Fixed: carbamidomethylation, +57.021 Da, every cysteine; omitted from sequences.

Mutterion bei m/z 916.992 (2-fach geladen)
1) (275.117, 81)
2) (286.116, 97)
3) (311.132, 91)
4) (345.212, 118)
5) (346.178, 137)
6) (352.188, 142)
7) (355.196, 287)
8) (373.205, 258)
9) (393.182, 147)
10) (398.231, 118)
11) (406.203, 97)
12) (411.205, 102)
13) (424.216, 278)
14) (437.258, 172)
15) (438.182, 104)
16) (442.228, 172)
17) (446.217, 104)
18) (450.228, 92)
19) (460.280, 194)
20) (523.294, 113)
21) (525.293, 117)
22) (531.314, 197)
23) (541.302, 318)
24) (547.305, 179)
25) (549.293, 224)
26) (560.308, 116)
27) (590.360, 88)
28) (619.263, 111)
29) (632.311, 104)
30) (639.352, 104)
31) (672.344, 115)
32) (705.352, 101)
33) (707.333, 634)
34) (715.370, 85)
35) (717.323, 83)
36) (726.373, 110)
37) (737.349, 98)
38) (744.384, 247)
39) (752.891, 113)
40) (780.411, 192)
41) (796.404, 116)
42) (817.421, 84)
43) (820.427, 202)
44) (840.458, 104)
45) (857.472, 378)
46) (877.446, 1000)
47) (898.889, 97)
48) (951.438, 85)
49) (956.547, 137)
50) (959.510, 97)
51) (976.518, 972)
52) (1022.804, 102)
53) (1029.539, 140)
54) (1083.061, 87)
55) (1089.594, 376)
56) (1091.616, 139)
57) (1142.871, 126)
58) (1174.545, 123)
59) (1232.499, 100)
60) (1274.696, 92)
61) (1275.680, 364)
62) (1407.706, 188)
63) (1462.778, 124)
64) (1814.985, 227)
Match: LTASSVGQIVGLCSAEIK
Estimated probability: 99%
Alternative assignments: -
Modifications: only the fixed ones; Intensity explained: 49%; Taxon: Homo sapiens; Measured neutral mass: 1831.969 Da
Marked peaks:
ion	m/z
y4	460.280
y5 +S	547.305
y6 +C	707.333
y7 +L	820.427
y8 +G	877.446
y9 +V	976.518
y10 +I	1089.594
y12 +GQ	1274.696
b4	373.205
b8	744.384
b9 +I	857.472
b10 +V	956.547
b4-H2O	355.196
b5-H2O	442.228
b6-H2O	541.302
b8-H2O	726.373
b9-NH3	840.458
a4	345.212

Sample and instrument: Source species: Homo sapiens. Peptides were produced with trypsin as the protease. MS/MS acquired on timsTOF Pro. The software merged each recognised isotope cluster into one peak at charge 1.